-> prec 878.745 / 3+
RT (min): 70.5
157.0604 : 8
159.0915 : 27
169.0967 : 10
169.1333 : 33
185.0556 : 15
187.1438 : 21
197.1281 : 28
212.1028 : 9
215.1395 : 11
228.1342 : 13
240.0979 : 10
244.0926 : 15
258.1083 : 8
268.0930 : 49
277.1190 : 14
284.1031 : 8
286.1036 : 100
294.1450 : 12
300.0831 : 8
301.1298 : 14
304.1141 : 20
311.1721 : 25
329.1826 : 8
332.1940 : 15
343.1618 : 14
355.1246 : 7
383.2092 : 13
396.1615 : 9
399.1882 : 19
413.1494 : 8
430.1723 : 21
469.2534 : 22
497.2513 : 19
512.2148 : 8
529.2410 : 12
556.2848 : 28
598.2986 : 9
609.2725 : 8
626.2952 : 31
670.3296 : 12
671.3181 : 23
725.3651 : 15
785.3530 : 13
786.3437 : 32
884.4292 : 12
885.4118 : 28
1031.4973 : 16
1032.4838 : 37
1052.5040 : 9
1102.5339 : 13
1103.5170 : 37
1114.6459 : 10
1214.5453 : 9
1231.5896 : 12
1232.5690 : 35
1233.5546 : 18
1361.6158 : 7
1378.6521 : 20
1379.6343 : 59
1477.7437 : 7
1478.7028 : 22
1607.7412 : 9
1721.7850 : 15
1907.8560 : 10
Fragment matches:
286.1036 → b3-H2O
1379.6343 → y12
1032.4838 → y9
1103.5170 → y10
1232.5690 → y11
786.3437 → y7
885.4118 → y8
556.2848 → y5
159.0915 → immonium W
311.1721 → internal VNP
671.3181 → y6
1478.7028 → y13
469.2534 → y4
430.1723 → internal WNE
304.1141 → b3
185.0556 → b2-H2O
1721.7850 → y15
244.0926 → internal NE
332.1940 → y3
301.1298 → internal WN
343.1618 → internal NEV
277.1190 → internal FE
529.2410 → internal WNEV
1907.8560 → y16
1607.7412 → y14
1214.5453 → y11-H2O
212.1028 → internal NP
1361.6158 → y12-H2O
Possible identities: {"DSTVNPIWNEVFEAFVDN(+0.98)SHGQK": "fairly high, 90%"}
Modified residues: deamidation on N18
Backbone bonds with an ion: 15 of 22
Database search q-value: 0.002

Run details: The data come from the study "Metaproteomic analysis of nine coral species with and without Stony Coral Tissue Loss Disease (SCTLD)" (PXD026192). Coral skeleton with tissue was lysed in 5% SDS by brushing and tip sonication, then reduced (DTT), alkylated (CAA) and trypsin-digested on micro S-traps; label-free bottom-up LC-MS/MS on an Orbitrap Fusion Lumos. The sample: organism: Dichocoenia stokesii; material: coral nubbin (tissue with skeleton). Cleaved with trypsin. Spectra from Orbitrap Fusion Lumos.